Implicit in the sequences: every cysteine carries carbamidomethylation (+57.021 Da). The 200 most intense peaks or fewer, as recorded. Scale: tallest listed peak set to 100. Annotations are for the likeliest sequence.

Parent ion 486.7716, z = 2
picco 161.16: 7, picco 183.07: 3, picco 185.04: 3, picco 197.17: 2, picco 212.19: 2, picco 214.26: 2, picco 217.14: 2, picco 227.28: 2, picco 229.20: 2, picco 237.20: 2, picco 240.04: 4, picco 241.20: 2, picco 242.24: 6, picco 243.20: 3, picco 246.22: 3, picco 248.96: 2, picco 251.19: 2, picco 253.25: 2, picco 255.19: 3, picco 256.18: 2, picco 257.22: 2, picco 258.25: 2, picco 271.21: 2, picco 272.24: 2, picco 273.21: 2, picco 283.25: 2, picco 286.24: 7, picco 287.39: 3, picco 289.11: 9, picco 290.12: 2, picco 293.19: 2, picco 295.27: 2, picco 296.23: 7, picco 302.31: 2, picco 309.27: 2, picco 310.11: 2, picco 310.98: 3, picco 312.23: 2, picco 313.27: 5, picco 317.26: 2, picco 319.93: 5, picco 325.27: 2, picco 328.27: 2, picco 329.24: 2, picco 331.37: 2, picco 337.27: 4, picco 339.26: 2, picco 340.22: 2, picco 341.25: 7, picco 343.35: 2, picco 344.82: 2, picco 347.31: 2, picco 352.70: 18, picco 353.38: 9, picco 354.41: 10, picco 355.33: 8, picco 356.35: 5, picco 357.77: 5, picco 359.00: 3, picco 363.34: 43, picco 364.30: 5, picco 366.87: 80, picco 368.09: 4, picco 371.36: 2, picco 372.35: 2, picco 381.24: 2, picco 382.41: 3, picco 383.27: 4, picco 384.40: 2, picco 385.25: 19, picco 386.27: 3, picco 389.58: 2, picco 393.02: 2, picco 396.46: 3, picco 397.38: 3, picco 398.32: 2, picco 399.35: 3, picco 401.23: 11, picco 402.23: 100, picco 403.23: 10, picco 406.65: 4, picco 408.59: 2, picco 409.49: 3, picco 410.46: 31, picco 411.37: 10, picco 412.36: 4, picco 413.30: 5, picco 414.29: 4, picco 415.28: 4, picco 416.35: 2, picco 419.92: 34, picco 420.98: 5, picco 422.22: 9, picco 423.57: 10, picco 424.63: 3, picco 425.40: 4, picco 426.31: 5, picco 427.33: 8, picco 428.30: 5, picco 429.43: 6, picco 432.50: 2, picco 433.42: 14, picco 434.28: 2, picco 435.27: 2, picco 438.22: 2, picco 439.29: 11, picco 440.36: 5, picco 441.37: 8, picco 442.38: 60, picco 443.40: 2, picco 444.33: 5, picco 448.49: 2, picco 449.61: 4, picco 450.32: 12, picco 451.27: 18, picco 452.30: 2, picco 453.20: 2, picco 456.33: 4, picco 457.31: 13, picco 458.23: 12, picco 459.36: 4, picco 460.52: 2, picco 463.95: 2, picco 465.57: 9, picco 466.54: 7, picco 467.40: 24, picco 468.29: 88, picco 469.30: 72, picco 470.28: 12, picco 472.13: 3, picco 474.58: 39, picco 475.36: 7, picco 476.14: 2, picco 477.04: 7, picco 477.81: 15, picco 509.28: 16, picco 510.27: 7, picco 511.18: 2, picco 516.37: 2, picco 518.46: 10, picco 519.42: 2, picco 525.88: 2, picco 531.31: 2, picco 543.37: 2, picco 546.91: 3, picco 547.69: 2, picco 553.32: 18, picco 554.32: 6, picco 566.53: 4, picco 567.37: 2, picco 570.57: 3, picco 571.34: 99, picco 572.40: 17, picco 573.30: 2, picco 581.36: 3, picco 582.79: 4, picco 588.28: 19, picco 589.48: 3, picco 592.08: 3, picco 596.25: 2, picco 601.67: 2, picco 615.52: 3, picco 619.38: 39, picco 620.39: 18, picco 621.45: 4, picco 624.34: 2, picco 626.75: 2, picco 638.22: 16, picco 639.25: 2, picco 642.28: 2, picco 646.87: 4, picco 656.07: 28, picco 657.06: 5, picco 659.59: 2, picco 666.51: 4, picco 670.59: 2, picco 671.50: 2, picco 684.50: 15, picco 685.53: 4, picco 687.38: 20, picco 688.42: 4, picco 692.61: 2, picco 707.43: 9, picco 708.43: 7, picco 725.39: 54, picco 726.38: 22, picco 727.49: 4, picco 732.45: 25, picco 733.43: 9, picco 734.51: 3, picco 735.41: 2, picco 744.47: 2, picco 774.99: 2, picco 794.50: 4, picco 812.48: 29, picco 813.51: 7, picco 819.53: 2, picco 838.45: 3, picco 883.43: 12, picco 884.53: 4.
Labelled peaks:
ion	m/z
y4	402.23
b6	571.34
b5	442.38
b8	812.48
y7	687.38
b4	385.25
y6	588.28
b6-H2O	553.32
b6 13C	572.40
b7	684.50
p-H2O^2+	477.81
b9	883.43
y4 13C	403.23
y3	289.11
y2	161.16
b3	286.24
b8 13C	813.51
b6-H2O 13C	554.32
b7 13C	685.53
b8-H2O	794.50
y7 13C	688.42
b9 13C	884.53
b2	185.04
b4 13C	386.27
b5 13C	443.40
Peptide call: LATVGELQAA
Confidence in the match: very high, 99%
Also possible: nothing close
Theoretical neutral mass: 971.5288 Da
Mass error: -0.1 ppm
Backbone bonds with an ion: 8 of 9
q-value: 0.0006
Protein's organism: Homo sapiens
Peptide ends: one end was not made by the enzyme
Order not fixed by the main ion series: L1-A2

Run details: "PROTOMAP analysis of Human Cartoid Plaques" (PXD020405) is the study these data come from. Sample: Homo sapiens. The sample: material: carotid atherosclerotic plaque tissue; clinical group: carotid atherosclerosis; method: SDS-PAGE in-gel tryptic digest, label-free LC-MS/MS; fraction: gel band 9. Proteolysis was carried out with trypsin. MS2 fragmentation method: CID. Fragment masses are of low resolution, good to about 0.5 m/z.